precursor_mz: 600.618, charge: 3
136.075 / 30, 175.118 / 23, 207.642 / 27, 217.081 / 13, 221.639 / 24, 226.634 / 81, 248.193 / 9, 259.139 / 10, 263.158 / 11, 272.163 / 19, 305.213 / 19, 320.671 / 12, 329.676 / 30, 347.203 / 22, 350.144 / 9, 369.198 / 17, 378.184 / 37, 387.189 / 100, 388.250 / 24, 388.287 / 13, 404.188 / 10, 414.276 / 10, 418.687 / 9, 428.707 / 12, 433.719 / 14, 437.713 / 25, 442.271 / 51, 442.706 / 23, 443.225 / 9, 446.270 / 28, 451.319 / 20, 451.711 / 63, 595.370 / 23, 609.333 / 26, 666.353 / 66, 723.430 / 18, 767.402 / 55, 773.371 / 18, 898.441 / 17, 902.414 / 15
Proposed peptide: [TMTpro]-HTDDEMTGYVATR (90%)
Calculated monoisotopic mass: 1798.8481 Da
Bonds covered: 11 of 12
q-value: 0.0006
Source protein: Mitogen-activated protein kinase 14 (Mapk14, P47811)
Taxon: Mus musculus
Measured neutral mass: 1798.832 Da
Order not fixed by the main ion series: A11-T12
Peak annotations: b4^2 387.19, y6 666.35, b5^2 451.71, y7 767.40, b1 442.27, b4-H2O^2 378.18, b3^2 329.68, immonium Y 136.08, y4 446.27, y5 609.33, b1^2 221.64, y1 175.12, b5-H2O^2 442.71, y3 347.20, b2^2 272.16, cleaved tag 305.21, b4 773.37, y8 898.44, b5 902.41, int(TD) 217.08, b3-H2O^2 320.67, b2-H2O^2 263.16, a1 414.28, y2-NH3 259.14

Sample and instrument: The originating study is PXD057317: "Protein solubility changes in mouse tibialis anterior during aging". The sample was prepared from Mus musculus. Sample details: material: tibialis anterior muscle; fraction: 30. Proteolysis: trypsin. Instrument = Orbitrap Exploris 480; fragmentation = HCD.